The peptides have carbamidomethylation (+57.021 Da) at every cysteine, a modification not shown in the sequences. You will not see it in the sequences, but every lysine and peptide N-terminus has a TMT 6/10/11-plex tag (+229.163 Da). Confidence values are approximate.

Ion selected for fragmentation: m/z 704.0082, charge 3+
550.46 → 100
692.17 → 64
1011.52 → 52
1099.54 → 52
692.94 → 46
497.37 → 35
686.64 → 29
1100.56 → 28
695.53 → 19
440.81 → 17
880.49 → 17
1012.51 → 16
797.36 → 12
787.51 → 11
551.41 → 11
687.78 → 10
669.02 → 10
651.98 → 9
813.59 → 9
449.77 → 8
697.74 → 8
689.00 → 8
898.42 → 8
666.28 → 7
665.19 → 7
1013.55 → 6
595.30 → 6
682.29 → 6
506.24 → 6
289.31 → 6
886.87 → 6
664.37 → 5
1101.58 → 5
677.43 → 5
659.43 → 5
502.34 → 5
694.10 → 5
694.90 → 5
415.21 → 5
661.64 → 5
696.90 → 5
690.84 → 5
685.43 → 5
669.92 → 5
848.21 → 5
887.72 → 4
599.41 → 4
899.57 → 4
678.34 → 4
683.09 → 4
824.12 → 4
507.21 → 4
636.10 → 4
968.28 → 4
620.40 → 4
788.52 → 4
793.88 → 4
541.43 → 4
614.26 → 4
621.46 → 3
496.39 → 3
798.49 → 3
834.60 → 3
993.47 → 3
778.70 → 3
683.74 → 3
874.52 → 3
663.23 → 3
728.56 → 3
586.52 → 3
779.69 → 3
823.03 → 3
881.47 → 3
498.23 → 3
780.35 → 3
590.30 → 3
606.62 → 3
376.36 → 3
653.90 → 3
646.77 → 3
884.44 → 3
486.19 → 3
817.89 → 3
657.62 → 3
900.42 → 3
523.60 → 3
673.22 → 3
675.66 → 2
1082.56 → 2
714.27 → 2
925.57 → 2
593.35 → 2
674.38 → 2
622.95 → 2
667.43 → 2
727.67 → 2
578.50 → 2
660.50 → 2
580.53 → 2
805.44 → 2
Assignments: 550.46 = y8(2+); 692.17 = b9(2+); 1011.52 = b6; 1099.54 = y8; 1100.56 = y8 iso1; 880.49 = b5-H2O; 1012.51 = b6 iso1; 797.36 = b4; 787.51 = y12(2+); 813.59 = b11(2+); 449.77 = b5(2+); 898.42 = b5; 666.28 = b3; 899.57 = b5 iso1; 798.49 = b4 iso1; 993.47 = b6-H2O; 874.52 = y6; 881.47 = b5-H2O iso1; 667.43 = b3 iso1
Best match: CFEMTIPQFQNFYR [0.99]
Calculated mass: 2109.0015 Da
Precursor error: +0.6 ppm
Matched intensity: 47%
Bonds covered: 8 of 13
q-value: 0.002
From protein: COMM domain-containing protein 6 (COMMD6, Q7Z4G1)
Precursor neutral mass: 2109.003 Da

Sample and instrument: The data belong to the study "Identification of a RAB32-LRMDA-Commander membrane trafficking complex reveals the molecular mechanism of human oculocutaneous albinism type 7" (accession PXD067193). The sample originates from Homo sapiens. The digestion used trypsin. MS2 fragmentation method: CID. Fragment masses are of low resolution, good to about 0.5 m/z.